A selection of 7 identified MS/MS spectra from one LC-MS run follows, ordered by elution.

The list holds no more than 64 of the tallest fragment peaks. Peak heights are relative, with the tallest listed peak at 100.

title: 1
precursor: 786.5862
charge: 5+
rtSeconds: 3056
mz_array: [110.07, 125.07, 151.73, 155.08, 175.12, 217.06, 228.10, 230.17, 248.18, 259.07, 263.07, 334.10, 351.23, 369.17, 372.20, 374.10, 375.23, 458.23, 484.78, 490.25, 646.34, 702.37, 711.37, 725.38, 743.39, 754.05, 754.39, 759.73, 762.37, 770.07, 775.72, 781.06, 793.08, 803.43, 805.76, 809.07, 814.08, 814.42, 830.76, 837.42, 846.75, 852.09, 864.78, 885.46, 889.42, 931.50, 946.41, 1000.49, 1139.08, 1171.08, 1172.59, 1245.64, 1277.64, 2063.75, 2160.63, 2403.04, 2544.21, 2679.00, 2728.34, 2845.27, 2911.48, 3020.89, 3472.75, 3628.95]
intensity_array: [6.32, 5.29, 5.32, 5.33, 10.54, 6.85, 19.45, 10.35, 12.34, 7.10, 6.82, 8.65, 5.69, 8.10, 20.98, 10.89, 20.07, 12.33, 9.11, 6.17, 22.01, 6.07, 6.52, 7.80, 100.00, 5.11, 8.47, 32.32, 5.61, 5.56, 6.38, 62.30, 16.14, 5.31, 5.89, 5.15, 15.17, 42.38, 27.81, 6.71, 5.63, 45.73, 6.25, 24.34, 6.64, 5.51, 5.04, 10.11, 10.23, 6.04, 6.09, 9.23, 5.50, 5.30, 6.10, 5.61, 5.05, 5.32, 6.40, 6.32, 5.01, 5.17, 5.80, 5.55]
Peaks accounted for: y1 175.12, y3 375.23, y4 490.25, y6 646.34, y7 743.39, y7²⁺ 372.20, y8 814.42, y9 885.46, y10 1000.49, b2²⁺ 351.23, b7³⁺ 458.23, b17²⁺ 1171.08, b17³⁺ 781.06, b18³⁺ 814.08, b19²⁺ 1277.64, b19³⁺ 852.09, y7-H2O 725.38, int PG 155.08, int M[+15.9949]D 263.07, int M[+15.9949]DA 334.10, int PGVD 369.17, H immonium 110.07, intact tag 230.17
Best hit: [+229.1629]-K[+229.1629]NHEEEM[+15.9949]LALRGQTGGDVNVEM[+15.9949]DAAPGVDLSR
Confidence: strong
Formula: C157[13C]8H272N46[15N]2O58S2
Matched intensity: 58%
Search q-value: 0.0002

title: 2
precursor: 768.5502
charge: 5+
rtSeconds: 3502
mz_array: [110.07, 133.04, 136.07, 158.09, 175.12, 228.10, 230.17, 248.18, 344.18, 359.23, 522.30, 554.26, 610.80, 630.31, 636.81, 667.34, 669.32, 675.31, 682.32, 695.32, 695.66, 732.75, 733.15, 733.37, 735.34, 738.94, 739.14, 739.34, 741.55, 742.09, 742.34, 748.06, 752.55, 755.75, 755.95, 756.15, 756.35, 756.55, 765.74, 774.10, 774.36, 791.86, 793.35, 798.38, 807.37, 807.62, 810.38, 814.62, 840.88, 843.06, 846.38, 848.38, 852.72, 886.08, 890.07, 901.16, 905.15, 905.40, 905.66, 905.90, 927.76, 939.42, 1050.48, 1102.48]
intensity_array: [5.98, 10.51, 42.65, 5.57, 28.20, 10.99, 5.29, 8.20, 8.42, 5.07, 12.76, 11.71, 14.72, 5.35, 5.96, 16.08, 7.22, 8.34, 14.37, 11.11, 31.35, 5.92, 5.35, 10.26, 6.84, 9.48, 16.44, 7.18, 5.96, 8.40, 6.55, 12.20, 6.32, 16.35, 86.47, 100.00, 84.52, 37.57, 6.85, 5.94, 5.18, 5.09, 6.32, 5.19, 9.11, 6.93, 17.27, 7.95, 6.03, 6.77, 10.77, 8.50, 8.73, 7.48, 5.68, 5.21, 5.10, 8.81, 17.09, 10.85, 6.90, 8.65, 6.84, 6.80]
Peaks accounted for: y1 175.12, y3 359.23, y4 522.30, y5 682.32, y6 810.38, y7 939.42, y8 1102.48, y16³⁺ 695.32, b4²⁺ 344.18, b7²⁺ 554.26, b8²⁺ 610.80, b9²⁺ 667.34, y1-NH3 158.09, y6-NH3 793.35, y13-NH3²⁺ 848.38, b5-NH3 798.38, prec-CH4SO⁵⁺ 755.75, C(cam) immonium 133.04, Y immonium 136.07, intact tag 230.17
Best hit: [+229.1629]-ADRDQYELLC[+57.0215]M[+15.9949]DNTRRPVEEYEQC[+57.0215]YLAR
Confidence: strong
Formula: C158[13C]4H253N46[15N]O55S3
Matched intensity: 28%
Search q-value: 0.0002

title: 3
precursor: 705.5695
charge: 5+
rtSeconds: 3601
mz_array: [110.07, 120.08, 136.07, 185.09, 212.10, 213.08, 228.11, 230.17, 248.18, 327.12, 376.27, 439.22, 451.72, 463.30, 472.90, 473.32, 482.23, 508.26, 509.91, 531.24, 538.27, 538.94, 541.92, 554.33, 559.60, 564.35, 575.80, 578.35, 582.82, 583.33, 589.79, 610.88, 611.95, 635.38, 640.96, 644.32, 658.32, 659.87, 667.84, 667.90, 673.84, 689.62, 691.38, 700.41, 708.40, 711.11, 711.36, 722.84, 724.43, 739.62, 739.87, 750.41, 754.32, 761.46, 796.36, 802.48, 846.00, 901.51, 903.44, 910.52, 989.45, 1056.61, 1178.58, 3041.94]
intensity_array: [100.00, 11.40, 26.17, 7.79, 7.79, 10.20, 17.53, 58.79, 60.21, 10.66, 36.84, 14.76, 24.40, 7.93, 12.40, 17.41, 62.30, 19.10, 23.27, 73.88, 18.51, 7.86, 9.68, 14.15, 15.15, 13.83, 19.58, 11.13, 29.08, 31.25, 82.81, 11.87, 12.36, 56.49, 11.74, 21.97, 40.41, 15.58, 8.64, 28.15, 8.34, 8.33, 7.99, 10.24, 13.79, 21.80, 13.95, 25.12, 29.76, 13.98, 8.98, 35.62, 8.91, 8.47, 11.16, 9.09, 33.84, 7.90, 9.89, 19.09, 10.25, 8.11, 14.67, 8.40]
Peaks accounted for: y1 376.27, y2 463.30, y3 564.35, y4 635.38, y5 750.41, y6²⁺ 554.33, y7²⁺ 610.88, y8²⁺ 667.90, y9²⁺ 724.43, y11²⁺ 802.48, y12²⁺ 846.00, y13²⁺ 910.52, b6²⁺ 451.72, b7²⁺ 508.26, b8 1178.58, b8²⁺ 589.79, b9²⁺ 658.32, b9³⁺ 439.22, b10²⁺ 722.84, b10³⁺ 482.23, b11²⁺ 796.36, b11³⁺ 531.24, b13³⁺ 611.95, b14³⁺ 640.96, b15²⁺ 989.45, y13-H2O²⁺ 901.51, int NLK[+229.1629]D 700.41, H immonium 110.07, Y immonium 136.07, intact tag 230.17
Best hit: [+229.1629]-TREGNDLYHEM[+15.9949]IESGVINLK[+229.1629]DATSK[+229.1629]
Confidence: very strong
Formula: C143[13C]12H254N37[15N]3O50S
Matched intensity: 64%
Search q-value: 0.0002

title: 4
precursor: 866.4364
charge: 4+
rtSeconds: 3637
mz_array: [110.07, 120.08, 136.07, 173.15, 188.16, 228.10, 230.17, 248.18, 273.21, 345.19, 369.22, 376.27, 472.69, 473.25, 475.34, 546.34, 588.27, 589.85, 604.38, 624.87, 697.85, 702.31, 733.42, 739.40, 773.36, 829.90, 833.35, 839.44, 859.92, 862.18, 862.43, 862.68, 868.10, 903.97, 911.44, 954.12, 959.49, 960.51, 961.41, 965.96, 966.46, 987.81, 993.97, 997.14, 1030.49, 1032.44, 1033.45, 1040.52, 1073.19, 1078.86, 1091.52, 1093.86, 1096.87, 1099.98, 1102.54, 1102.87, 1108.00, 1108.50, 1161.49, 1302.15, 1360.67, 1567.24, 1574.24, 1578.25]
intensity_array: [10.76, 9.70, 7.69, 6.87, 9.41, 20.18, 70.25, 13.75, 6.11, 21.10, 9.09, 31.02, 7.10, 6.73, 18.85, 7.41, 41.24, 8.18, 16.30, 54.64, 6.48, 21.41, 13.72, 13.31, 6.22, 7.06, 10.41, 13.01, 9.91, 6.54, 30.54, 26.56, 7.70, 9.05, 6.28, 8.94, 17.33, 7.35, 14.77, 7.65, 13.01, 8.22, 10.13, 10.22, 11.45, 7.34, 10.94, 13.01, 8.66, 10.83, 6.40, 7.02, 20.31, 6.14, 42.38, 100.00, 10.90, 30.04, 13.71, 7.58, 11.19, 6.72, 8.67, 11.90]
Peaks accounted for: y1 376.27, y2 475.34, y3 604.38, y4 733.42, y7²⁺ 624.87, y9²⁺ 739.40, y11²⁺ 839.44, b1 345.19, b2 473.25, b3 588.27, b4 702.31, b5 833.35, b6 961.41, b7 1032.44, b8 1161.49, b17²⁺ 1108.00, prec-NH3⁴⁺ 862.18, intact tag 230.17
Best hit: [+229.1629]-DQDNMQAELNRLQAENDASK[+229.1629]EEVK[+229.1629]
Confidence: very strong
Formula: C135[13C]12H243N38[15N]3O52S
Matched intensity: 38%
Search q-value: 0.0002

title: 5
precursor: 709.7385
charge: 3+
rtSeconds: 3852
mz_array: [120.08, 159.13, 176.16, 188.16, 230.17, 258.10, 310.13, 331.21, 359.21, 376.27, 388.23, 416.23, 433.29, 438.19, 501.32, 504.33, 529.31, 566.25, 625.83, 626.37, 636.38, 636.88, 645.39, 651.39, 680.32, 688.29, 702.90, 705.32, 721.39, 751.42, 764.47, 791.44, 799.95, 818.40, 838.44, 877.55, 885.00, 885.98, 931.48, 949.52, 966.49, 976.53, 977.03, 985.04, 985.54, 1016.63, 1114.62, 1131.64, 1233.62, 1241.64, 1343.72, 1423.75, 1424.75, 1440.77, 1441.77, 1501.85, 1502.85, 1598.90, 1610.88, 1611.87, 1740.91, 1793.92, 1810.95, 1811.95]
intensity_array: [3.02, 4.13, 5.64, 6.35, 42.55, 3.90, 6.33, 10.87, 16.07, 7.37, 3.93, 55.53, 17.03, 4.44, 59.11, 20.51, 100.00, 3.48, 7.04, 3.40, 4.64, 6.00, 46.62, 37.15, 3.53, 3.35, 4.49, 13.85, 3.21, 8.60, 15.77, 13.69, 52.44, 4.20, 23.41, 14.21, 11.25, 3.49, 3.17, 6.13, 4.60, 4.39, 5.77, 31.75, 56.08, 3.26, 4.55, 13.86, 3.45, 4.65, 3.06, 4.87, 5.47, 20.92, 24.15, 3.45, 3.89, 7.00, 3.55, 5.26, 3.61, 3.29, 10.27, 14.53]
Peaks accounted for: y1 376.27, y2 433.29, y3 504.33, y4 651.39, y5 764.47, y6 877.55, y9²⁺ 645.39, y10²⁺ 702.90, y11 1501.85, y11²⁺ 751.42, y12 1598.90, y12²⁺ 799.95, y14²⁺ 885.00, b1 359.21, b2 416.23, b3 529.31, b4 626.37, b6 838.44, b7 966.49, b9²⁺ 625.83, y7-NH3 1016.63, y9-NH3²⁺ 636.88, y12-NH3²⁺ 791.44, b9-NH3 1233.62, a1 331.21, a2 388.23, a3 501.32, int PPD 310.13, int PPDQ 438.19, int PPDQQ 566.25, F immonium 120.08, intact tag 230.17, y11 iso1 1502.85
Best hit: [+229.1629]-EGIPPDQQRLIFAGK[+229.1629]
Confidence: very strong
Formula: C91[13C]8H161N23[15N]2O26
Matched intensity: 68%
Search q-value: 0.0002

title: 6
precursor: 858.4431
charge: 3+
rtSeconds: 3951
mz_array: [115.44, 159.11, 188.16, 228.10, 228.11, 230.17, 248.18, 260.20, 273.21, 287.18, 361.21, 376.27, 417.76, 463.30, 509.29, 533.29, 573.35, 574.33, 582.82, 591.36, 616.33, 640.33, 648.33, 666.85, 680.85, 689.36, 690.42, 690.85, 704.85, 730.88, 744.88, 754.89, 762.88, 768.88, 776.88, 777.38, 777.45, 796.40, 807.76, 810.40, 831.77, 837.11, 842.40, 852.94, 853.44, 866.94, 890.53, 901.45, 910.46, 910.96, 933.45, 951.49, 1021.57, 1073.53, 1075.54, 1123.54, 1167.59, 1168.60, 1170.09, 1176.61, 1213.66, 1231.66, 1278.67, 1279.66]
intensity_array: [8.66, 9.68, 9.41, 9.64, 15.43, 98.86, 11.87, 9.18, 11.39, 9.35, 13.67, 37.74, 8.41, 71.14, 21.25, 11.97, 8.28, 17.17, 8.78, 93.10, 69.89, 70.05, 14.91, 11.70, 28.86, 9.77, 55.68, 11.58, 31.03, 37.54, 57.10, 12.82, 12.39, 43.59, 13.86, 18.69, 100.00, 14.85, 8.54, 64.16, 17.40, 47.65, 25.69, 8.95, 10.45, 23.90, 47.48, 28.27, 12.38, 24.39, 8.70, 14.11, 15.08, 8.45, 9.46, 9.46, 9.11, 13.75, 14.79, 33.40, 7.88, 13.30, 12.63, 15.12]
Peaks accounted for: y1 376.27, y2 463.30, y3 591.36, y4 690.42, y5 777.45, y6 890.53, y11²⁺ 754.89, b1 361.21, b5²⁺ 533.29, b6²⁺ 582.82, b7 1279.66, b7²⁺ 640.33, b8²⁺ 704.85, b9²⁺ 768.88, b10²⁺ 842.40, y3-H2O 573.35, y3-NH3 574.33, y3-H2O²⁺ 287.18, y12-H2O²⁺ 810.40, b12-H2O²⁺ 933.45, prec-CH4SO³⁺ 837.11, intact tag 230.17
Best hit: [+229.1629]-MSMK[+229.1629]EVDEQM[+15.9949]LSVQSK[+229.1629]
Confidence: very strong
Formula: C100[13C]12H192N23[15N]3O35S3
Matched intensity: 56%
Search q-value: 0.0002

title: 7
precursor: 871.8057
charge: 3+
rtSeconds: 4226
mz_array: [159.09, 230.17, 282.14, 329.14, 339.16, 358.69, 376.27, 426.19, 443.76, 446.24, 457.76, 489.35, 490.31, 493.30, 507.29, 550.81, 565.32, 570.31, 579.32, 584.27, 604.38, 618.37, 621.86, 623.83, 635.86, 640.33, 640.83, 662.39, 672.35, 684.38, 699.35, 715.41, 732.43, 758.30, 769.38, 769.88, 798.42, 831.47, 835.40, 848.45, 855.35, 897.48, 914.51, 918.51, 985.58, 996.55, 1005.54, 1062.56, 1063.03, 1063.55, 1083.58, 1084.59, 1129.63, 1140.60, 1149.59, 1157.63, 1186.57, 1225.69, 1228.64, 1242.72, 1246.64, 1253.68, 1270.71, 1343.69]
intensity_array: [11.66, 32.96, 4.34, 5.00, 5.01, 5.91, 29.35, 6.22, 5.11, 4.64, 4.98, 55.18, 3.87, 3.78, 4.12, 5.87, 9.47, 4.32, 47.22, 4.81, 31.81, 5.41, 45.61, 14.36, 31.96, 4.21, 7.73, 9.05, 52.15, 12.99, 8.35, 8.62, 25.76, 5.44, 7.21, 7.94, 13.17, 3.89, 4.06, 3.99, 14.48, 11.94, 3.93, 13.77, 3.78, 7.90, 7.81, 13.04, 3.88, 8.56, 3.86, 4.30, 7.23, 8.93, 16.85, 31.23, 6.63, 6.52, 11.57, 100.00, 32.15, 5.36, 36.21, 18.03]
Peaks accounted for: y1 376.27, y2 489.35, y3 604.38, y4 732.43, y5 918.51, y6 1005.54, y7 1062.56, y8 1149.59, y9 1246.64, y9²⁺ 623.83, y10 1343.69, y10²⁺ 672.35, y18²⁺ 1084.59, b2 446.24, b4²⁺ 358.69, b6 914.51, b6²⁺ 457.76, b7²⁺ 507.29, b8²⁺ 550.81, b9 1157.63, b9²⁺ 579.32, b10 1270.71, b10²⁺ 635.86, b11²⁺ 684.38, b15²⁺ 848.45, b18²⁺ 1063.03, y4-NH3 715.41, y9-H2O 1228.64, b4-NH3 699.35, b5-NH3 798.42, b6-NH3 897.48, b7-NH3 996.55, b8-NH3 1083.58, b9-NH3 1140.60, b9-H2O²⁺ 570.31, b10-NH3 1253.68, a9 1129.63, a10 1242.72, int PPS 282.14, int PSGS 329.14, int PPSG 339.16, int PPSGS 426.19, W immonium 159.09, intact tag 230.17
Best hit: [+229.1629]-SENRVVVSGLPPSGSWQDLK[+229.1629]
Confidence: very strong
Formula: C110[13C]8H191N29[15N]2O35
Matched intensity: 82%
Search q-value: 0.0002

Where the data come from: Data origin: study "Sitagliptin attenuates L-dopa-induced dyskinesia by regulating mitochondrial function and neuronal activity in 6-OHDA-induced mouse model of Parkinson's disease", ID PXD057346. Species: Mus musculus. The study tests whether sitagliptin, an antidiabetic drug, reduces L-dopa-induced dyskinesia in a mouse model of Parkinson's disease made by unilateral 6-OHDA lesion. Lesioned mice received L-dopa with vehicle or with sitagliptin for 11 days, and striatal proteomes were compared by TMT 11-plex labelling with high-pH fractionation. Protease used: trypsin. Setup: Orbitrap Exploris 240, HCD.